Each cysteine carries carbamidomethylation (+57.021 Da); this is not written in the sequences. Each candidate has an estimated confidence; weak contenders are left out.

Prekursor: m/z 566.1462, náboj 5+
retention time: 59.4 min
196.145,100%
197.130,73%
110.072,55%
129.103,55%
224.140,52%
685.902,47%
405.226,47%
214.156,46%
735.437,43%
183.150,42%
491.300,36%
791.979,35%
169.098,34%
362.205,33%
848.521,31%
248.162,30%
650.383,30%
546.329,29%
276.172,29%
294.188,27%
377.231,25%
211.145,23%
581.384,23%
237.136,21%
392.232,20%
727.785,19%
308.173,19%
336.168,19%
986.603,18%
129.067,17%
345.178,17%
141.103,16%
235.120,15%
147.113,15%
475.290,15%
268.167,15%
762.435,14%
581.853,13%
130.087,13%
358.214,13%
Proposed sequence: QLPAVHPIFKLLVAHVRFTIAINTK
Posterior probability: 99%
Mods: none
Chemical formula: C135H220N36O30
Calculated mass: 2825.6796 Da
Precursor error: +5.3 ppm
Bond coverage: 12 of 24
Protein match: Polyunsaturated fatty acid 5-lipoxygenase (ALOX5, P09917)
Measured neutral mass: 2825.695 Da
Stretches of unproven order: Q1-H6, P7-K10, V16-I20
Annotated peaks:
- 110.072: immonium H
- 129.103: y1-H2O
- 130.087: y1-NH3
- 141.103: internal PA-CO
- 147.113: y1
- 169.098: internal PA
- 183.150: internal LP-CO
- 211.145: internal LP
- 214.156: a2
- 224.140: b2-H2O
- 235.120: internal HP
- 237.136: internal VH
- 248.162: y2
- 268.167: internal PAV
- 276.172: internal FK
- 308.173: internal AVH
- 345.178: y3-NH3
- 358.214: internal PIF
- 362.205: y3
- 392.232: b4-H2O
- 405.226: internal RFT
- 475.290: y4
- 491.300: b5-H2O
- 546.329: y5
- 581.853: y10(2+)
- 650.383: y11(2+)
- 685.902: y12(2+)
- 727.785: y19(3+)
- 735.437: y13(2+)
- 791.979: y14(2+)
- 848.521: y15(2+)

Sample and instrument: The biological source of the sample is Homo sapiens. Digest: trypsin. The spectra were recorded with HCD fragmentation.